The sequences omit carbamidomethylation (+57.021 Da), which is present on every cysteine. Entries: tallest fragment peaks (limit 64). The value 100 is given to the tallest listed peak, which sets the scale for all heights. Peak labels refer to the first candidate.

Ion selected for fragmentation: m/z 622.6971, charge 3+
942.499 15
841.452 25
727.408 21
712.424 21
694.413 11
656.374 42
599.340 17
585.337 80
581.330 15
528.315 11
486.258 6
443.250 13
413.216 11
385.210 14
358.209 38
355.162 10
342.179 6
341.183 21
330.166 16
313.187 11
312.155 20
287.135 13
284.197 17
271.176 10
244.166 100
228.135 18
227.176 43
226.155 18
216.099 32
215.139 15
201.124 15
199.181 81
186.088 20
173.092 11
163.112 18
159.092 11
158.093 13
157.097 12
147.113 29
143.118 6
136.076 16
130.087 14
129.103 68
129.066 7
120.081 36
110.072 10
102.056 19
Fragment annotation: 147.113 is y1 +K, 244.166 is y2 +P, 358.209 is y3 +N, 528.315 is y5 +GL, 585.337 is y6 +G, 656.374 is y7 +A, 727.408 is y8 +A, 841.452 is y9 +N, 942.499 is y10 +T, 227.176 is b2 +LL, 284.197 is b3 +G, 599.340 is b6 +VDT, 712.424 is b7 +L, 129.103 is y1-H2O, 130.087 is y1-NH3, 226.155 is y2-H2O, 341.183 is y3-NH3, 581.330 is b6-H2O, 694.413 is b7-H2O, 199.181 is a2, 129.066 is AG internal, 157.097 is GV internal, 158.093 is NA-CO internal, 186.088 is NA internal, 201.124 is VT internal, 215.139 is TL internal, 216.099 is TN internal, 228.135 is LN internal, 287.135 is TNA internal, 312.155 is DTL-H2O internal, 330.166 is DTL internal, 342.179 is GGLN internal, 385.210 is LGVD internal, 443.250 is DTLL internal
Likeliest peptide: LLGVDTLLVTNAAGGLNPK
Est. probability: 99%
PTMs: none
Calculated monoisotopic mass: 1865.0622 Da
Share of listed intensity explained: 84%
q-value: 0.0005
Source protein: Purine nucleoside phosphorylase (LOC100072592, F7AZD1)
Protein's organism: Equus caballus
Observed mass: 1865.069 Da
Order not shown by the fragments: V4-T6, L8-V9, G15-L16

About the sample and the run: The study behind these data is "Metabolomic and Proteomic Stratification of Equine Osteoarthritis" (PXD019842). Sample from Equus caballus. Sample conditions: material: synovial fluid; extract: native (no depletion). The peptides come from proteins digested with trypsin. Instrument: Q Exactive.